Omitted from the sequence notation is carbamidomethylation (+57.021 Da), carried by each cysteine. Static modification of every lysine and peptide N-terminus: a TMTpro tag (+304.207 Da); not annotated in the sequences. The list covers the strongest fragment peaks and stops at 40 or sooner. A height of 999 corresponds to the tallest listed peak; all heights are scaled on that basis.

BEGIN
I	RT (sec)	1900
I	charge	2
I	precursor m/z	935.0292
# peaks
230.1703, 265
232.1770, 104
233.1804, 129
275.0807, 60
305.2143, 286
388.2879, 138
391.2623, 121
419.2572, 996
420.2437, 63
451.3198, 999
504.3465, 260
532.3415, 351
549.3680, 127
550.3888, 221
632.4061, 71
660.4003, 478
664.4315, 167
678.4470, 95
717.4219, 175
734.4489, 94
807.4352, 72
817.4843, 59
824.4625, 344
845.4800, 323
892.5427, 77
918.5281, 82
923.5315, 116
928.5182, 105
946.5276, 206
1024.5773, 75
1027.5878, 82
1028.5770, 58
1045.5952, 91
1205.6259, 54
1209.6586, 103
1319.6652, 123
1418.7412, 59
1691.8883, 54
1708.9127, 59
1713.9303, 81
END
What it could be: {"NLQGQTVCNVK": "confident"}
Explained intensity: 83%
Backbone bonds with an ion: 10 of 10
Source protein: Nucleoporin 205 (Nup205, A0A8I5ZJ67)
Organism: Rattus norvegicus
Order taken from the database: none
Peaks accounted for: 275.08 = CN internal; 305.21 = cleaved tag; 391.26 = a1+; 419.26 = b1+; 451.32 = y1+; 504.35 = a2+; 532.34 = b2+; 550.39 = y2+; 632.41 = a3+; 660.40 = b3+; 664.43 = y3+; 717.42 = b4+; 807.44 = y4-NH3+; 817.48 = a5+; 824.46 = y4+; 845.48 = b5+; 918.53 = a6+; 923.53 = y5+; 928.52 = b6-H2O+; 946.53 = b6+; 1024.58 = y6+; 1027.59 = b7-H2O+; 1028.58 = b7-NH3+; 1045.60 = b7+; 1205.63 = b8+; 1209.66 = y8+; 1319.67 = b9+; 1418.74 = b10+

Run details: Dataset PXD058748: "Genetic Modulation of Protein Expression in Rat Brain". The specimen is from Rattus norvegicus. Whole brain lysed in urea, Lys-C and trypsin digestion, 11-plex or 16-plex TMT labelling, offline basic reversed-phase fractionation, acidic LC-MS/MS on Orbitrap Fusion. Conditions of this sample: material: whole brain. Digestion protease: trypsin. Acquired on Orbitrap Fusion with HCD.